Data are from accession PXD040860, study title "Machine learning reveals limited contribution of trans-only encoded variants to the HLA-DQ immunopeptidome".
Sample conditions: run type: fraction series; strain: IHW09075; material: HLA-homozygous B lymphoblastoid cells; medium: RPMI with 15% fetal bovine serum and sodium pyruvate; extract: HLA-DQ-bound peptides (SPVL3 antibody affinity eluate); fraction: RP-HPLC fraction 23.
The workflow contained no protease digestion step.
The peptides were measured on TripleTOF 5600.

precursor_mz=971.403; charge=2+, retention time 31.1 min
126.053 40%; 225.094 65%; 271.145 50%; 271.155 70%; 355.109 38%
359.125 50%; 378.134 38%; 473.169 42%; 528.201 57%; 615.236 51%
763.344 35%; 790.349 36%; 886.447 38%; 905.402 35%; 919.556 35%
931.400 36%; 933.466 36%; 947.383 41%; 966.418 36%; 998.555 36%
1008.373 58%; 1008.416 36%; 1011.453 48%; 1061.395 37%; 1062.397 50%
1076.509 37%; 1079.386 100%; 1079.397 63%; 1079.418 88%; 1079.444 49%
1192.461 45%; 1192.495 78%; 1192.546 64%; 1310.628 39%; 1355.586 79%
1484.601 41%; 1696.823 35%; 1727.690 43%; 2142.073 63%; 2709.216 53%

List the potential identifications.
VDQDEYIADMFSHEEN
Confidence: secure

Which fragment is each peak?
528.201  y4
615.236  y5
1008.373  y8
1079.418  y9
1192.495  y10
1484.601  y12
1727.690  y14
1061.395  y9-H2O
1062.397  y9-NH3
359.125  int DQD